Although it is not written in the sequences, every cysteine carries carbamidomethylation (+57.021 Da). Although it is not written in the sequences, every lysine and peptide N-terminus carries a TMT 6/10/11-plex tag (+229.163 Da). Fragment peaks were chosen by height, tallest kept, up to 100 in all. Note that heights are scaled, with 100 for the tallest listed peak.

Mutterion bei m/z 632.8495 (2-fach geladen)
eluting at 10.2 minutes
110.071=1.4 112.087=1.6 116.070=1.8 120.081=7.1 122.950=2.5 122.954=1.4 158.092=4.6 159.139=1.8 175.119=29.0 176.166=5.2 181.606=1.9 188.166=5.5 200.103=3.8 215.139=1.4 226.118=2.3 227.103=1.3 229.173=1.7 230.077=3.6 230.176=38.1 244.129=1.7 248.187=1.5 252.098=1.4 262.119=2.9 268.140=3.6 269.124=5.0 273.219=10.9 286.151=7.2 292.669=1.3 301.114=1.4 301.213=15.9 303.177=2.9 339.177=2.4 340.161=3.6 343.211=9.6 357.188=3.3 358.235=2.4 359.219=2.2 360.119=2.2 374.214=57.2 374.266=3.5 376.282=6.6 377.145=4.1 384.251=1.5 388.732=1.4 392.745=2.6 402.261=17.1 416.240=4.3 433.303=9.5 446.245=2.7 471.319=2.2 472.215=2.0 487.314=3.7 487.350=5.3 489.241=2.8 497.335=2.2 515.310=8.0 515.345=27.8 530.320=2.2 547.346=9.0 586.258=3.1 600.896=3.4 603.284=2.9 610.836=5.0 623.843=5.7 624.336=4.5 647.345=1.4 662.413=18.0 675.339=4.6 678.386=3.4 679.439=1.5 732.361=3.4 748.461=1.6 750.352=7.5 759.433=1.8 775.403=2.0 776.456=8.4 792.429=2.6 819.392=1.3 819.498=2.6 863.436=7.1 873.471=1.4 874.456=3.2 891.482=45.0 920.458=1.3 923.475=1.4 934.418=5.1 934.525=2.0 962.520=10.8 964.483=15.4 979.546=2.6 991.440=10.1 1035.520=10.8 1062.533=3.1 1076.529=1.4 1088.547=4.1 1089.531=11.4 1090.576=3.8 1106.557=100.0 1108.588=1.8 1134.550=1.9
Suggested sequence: ATLFNDAQR
Est. probability: 0.99
Mods: only the fixed ones
Protein match: Aminomethyltransferase (gcvT, Q8XD32)
Cleavage: one end was not made by the enzyme
Residues whose order the peaks leave open: none
Annotated peaks:
- imm R-NH3, 112.087
- imm F, 120.081
- y1-NH3+, 158.092
- y1+, 175.119
- internal AQ, 200.103
- internal TL, 215.139
- internal ND, 230.077
- internal FN, 262.119
- y2-NH3+, 286.151
- internal NDA, 301.114
- y2+, 303.177
- y3-NH3+, 357.188
- y3+, 374.214
- internal FND, 377.145
- y4-NH3+, 472.215
- y4+, 489.241
- y5-NH3+, 586.258
- y5+, 603.284
- prec-H2O++, 623.843
- prec-NH3++, 624.336
- b4+, 662.413
- y6+, 750.352
- b5+, 776.456
- y7+, 863.436
- b6-H2O+, 873.471
- b6-NH3+, 874.456
- b6+, 891.482
- a7+, 934.525
- b7+, 962.520
- y8+, 964.483
- b8+, 1090.576

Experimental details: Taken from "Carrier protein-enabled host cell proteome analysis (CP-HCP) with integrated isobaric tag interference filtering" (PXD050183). The sample analysed here came from Escherichia coli. The study tests how a high-abundance recombinant protein (BSA) interferes with quantification of E. coli host cell proteins in TMT-multiplexed carrier-proteome experiments. It compares MS2 and MS3 (SPS with real-time search) acquisition methods and introduces an interference detection channel to flag co-isolation and co-fragmentation. Proteolysis: trypsin. Acquisition: HCD on Orbitrap Fusion.